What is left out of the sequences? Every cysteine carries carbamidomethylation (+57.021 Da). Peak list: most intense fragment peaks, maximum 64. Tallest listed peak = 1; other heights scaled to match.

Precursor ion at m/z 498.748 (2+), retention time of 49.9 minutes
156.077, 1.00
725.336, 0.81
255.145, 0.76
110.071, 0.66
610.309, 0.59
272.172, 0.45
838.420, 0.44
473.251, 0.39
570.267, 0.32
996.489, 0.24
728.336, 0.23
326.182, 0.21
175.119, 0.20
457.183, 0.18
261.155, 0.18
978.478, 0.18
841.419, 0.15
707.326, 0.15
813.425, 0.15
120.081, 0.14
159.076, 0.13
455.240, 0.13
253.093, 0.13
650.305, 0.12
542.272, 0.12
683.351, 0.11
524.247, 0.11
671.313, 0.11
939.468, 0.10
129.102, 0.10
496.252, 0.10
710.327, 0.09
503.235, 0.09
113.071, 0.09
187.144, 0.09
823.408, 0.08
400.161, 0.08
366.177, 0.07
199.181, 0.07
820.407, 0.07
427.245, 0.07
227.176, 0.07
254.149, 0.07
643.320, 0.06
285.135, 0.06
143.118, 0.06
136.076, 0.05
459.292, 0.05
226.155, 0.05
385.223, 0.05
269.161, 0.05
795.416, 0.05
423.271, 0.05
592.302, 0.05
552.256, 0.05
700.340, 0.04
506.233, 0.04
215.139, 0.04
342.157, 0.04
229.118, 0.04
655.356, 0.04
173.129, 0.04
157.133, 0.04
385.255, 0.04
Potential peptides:
1) GTIDHFGLH: 0.99
Matched intensity: 67%
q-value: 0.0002
Measured neutral mass: 995.481 Da
Fragment annotation: 110.071 is imm H, 120.081 is imm F, 156.077 is y1, 159.076 is b2, 187.144 is internal TI-CO, 215.139 is internal TI, 229.118 is internal ID, 253.093 is internal DH, 254.149 is b3-H2O, 269.161 is y2, 285.135 is internal HF, 326.182 is y3, 342.157 is internal HFG, 366.177 is internal IDH, 400.161 is internal DHF, 455.240 is y4-H2O, 457.183 is internal DHFG, 473.251 is y4, 496.252 is a5, 506.233 is b5-H2O, 524.247 is b5, 610.309 is y5, 643.320 is a6, 671.313 is b6, 700.340 is a7, 707.326 is y6-H2O, 710.327 is b7-H2O, 725.336 is y6, 728.336 is b7, 813.425 is a8, 820.407 is y7-H2O, 823.408 is b8-H2O, 838.420 is y7, 841.419 is b8, 939.468 is y8, 996.489 is prec

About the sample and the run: Peptides were produced with trypsin as the protease. For these measurements the instrument was Orbitrap Exploris 480.